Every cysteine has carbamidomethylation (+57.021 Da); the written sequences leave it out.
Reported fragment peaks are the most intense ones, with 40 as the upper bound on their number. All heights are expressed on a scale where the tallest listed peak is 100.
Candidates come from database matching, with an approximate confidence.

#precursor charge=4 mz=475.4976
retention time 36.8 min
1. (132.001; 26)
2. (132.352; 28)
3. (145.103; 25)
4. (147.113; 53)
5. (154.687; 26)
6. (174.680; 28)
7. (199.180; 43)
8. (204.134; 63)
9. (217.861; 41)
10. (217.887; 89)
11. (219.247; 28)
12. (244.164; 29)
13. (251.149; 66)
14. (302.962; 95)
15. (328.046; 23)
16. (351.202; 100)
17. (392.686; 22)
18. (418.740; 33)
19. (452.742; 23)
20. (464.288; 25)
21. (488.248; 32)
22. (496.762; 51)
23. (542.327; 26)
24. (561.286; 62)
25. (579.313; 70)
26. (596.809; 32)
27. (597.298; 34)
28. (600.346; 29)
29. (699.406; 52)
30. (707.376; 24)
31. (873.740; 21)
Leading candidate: KKAVDQHNAEAQDIFGK (prob. 99%)
Chemical formula: C82H131N25O27
Monoisotopic mass: 1897.9646 Da
Backbone bonds with an ion: 9 of 16
Species: Homo sapiens
Assigned peaks:
147.113,y(1)
204.134,y(2)
351.202,y(3)
452.742,b(8)-NH3++
464.288,y(4)
488.248,b(9)-NH3++
496.762,b(9)++
542.327,b(5)
561.286,b(10)++
579.313,y(5)
596.809,b(11)++
707.376,y(6)

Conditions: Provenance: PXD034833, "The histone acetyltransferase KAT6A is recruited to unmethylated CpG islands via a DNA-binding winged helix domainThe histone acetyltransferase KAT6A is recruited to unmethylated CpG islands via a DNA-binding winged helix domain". The sample was prepared from Homo sapiens. Conditions of this sample: strain: HEK293; material: cells; extract: FLAG immunoprecipitation. Proteolysis: trypsin. MS/MS on Q Exactive HF, fragmentation by HCD.